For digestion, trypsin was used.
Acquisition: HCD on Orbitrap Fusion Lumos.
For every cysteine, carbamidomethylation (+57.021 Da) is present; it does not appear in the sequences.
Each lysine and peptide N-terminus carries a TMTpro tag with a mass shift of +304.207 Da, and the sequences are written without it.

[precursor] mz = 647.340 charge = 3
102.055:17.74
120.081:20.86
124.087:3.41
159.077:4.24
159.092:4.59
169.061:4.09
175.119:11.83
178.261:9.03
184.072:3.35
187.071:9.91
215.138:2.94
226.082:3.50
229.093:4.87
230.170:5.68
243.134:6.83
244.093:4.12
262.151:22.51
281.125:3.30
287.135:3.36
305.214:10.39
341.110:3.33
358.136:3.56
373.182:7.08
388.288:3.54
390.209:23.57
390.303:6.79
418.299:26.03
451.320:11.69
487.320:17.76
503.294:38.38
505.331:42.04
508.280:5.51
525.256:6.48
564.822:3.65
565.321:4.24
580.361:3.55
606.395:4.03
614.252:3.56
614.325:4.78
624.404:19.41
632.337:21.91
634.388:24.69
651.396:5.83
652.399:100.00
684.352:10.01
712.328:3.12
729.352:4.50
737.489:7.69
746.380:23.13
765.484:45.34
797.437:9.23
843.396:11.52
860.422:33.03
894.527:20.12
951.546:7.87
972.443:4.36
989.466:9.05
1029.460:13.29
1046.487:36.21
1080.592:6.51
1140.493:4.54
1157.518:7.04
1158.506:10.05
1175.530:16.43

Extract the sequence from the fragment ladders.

The precursor is at m/z 647.340, its charge is 3+, and its neutral mass is 1938.998 Da.

y series, reading in from the C-terminus, initial value water plus a proton (19.018):
y1 175.119: +156.101 = R
y2 262.151: +87.032 = S
y3 390.209: +128.058 = Q
y4 503.294: +113.085 = L/I
y5 632.337: +129.043 = E
y6 746.380: +114.043 = N
y7 860.422: +114.042 = N
y8 989.466: +129.044 = E
y9 1046.487: +57.021 = G
y10 1175.530: +129.043 = E
Subtract the last y ion from the whole peptide (MH+): 764.48 = unidentified residues

For the b series, read from the N-terminus and start from a proton (1.007):
b1 418.299: +417.292 = L/I with the terminal +304.21
b2 505.331: +87.032 = S
b3 652.399: +147.068 = F
b4 765.484: +113.085 = L/I
b5 894.527: +129.043 = E
b6 951.546: +57.019 = G
b7 1080.592: +129.046 = E

The spectrum matches ISFLEGENNELQSR, whose calculated mass is 1938.997 Da. Caveat: nothing in these steps tells L from I.

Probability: 0.99
Peak assignments:
  102.06 immonium E
  120.08 immonium F
  159.08 EG-CO internal
  169.06 EG-H2O internal
  175.12 y1
  187.07 EG internal
  215.14 LE-CO internal
  226.08 EN-H2O internal
  229.09 NN internal
  243.13 LE internal
  244.09 EN internal
  262.15 y2
  305.21 cleaved tag
  358.14 ENN internal
  373.18 y3-NH3
  390.21 y3
  390.30 a1
  418.30 b1
  487.32 b2-H2O
  503.29 y4
  505.33 b2
  614.33 y5-H2O
  624.40 a3
  632.34 y5
  634.39 b3-H2O
  652.40 b3
  729.35 y6-NH3
  737.49 a4
  746.38 y6
  765.48 b4
  843.40 y7-NH3
  860.42 y7
  894.53 b5
  951.55 b6
  972.44 y8-NH3
  989.47 y8
  1029.46 y9-NH3
  1046.49 y9
  1080.59 b7
  1157.52 y10-H2O
  1158.51 y10-NH3
  1175.53 y10